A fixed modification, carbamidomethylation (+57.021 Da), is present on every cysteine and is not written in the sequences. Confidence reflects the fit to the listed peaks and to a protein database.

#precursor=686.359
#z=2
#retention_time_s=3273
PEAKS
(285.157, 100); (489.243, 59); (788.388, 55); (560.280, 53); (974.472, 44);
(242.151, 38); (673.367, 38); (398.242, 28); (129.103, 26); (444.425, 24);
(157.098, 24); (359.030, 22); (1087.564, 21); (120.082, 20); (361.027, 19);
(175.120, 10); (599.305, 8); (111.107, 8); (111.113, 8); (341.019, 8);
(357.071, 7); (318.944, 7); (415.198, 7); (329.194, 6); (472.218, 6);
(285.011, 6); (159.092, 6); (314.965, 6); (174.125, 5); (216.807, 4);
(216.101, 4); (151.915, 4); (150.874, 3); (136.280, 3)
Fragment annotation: 129.103 a1, 157.098 b1, 159.092 imm(W), 175.120 y1, 242.151 QL internal, 285.157 b2, 398.242 b3, 415.198 y3-NH3, 472.218 y4-NH3, 489.243 y4, 560.280 y5, 599.305 y10-H2O++, 673.367 y6, 788.388 y7, 974.472 y8, 1087.564 y9
Ranked matches:
- (carb)-LQLWDIAGQER | 0.99
Mods: carbamylation on the N-terminus
Formula: C60H94N18O19
Monoisotopic mass: 1370.6943 Da
Matched intensity: 76%

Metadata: Sample from Homo sapiens. Protease: trypsin. These are HCD spectra.